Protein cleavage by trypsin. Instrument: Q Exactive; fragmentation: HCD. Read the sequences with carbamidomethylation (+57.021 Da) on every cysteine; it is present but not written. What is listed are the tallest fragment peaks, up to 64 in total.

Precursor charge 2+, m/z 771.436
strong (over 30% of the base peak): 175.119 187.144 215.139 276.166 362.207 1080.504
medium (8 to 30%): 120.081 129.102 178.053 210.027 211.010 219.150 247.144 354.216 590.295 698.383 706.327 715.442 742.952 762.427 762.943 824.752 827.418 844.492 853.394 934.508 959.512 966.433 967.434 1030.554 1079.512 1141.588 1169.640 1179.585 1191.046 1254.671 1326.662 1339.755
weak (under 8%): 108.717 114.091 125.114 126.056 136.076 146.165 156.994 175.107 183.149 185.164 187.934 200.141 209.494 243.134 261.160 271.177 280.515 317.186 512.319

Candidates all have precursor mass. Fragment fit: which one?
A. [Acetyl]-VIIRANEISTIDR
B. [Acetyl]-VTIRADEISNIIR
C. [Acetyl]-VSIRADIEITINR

Answer: B ([Acetyl]-VTIRADEISNIIR). The b and y ions that match come to 1 for A, 11 for B and 1 for C.

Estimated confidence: secure, 99%
Fragment assignments: 175.119 y(1), 715.442 y(6), 844.492 y(7), 959.512 y(8), 1030.554 y(9), 243.134 b(2), 512.319 b(4), 698.383 b(6), 827.418 b(7), 1141.588 b(10), 1254.671 b(11), 271.177 y(2)-NH3, 114.091 a(1), 215.139 a(2), 762.427 precursor-H2O 2+